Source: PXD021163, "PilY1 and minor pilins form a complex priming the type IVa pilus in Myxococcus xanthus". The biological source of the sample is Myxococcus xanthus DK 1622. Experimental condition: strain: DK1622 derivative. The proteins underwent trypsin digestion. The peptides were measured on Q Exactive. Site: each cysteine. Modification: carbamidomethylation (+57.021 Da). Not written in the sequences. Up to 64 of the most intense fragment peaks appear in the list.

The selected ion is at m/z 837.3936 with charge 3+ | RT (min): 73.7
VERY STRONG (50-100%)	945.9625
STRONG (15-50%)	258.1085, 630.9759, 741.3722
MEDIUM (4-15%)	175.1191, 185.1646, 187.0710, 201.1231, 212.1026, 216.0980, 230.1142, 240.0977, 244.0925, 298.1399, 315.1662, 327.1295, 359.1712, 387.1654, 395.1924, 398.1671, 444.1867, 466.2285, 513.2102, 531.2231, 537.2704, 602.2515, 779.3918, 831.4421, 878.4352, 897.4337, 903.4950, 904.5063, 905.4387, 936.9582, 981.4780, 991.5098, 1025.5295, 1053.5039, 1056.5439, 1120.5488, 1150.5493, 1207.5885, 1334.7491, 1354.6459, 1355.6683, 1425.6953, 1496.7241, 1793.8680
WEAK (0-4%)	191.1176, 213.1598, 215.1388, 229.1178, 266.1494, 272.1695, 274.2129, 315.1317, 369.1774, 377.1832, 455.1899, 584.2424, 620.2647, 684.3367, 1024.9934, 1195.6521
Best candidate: EGAFGSAPPAEAAFSELHPSGPMPR - 0.90
Mods: none
Molecular formula: C111H164N30O35S
Monoisotopic mass: 2509.1696 Da
Error: -4.2 ppm
Matched intensity: 67%
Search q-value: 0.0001
Organism: Myxococcus xanthus
Order not fixed by the main ion series: E1-G2, P9-E11, P19-M23
Fragment assignments:
y1 175.1191
y2 272.1695
y7 741.3722
y8 878.4352
y9 991.5098
y10 1120.5488
y11 1207.5885
y12 1354.6459
y13 1425.6953
y14 1496.7241
y17 1793.8680
y17^2+ 897.4337
y18^2+ 945.9625
y19^2+ 981.4780
y20^2+ 1024.9934
y21^2+ 1053.5039
b2 187.0710
b3 258.1085
b7 620.2647
y18-18^2+ 936.9582
b3-18 240.0977
b4-18 387.1654
b5-18 444.1867
b6-18 531.2231
b7-18 602.2515
a3 230.1142
int(GSA) 216.0980
int(APP) 266.1494
int(PAE) 298.1399
int(PAEA) 369.1774
int(AAFS) 377.1832
int(PPAE) 395.1924
int(PPAEA) 466.2285